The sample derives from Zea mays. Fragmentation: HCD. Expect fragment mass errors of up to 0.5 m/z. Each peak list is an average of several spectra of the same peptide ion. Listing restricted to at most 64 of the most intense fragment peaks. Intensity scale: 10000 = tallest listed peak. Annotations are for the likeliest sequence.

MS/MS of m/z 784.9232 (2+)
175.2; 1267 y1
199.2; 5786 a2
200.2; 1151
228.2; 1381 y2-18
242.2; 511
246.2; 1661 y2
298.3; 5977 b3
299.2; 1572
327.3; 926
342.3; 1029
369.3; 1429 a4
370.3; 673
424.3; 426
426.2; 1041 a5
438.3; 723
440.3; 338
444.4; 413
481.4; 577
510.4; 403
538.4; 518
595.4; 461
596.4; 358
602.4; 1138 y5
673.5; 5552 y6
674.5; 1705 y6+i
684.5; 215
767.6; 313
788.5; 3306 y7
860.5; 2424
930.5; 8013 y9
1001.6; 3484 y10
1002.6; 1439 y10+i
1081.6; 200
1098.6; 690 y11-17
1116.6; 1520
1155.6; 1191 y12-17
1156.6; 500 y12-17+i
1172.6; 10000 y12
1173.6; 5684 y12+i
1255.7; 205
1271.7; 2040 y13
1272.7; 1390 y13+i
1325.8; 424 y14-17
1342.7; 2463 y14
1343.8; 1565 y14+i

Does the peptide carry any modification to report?
The answer is no.

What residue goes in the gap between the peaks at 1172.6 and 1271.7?
The peaks are 99.1 apart, matching valine (V) with residue mass 99.1.

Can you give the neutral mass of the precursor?
From (m/z − 1.00728) × 2 we get 1567.832 Da.

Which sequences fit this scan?
LIAVGNAAADAINEAR
Estimated confidence: almost certain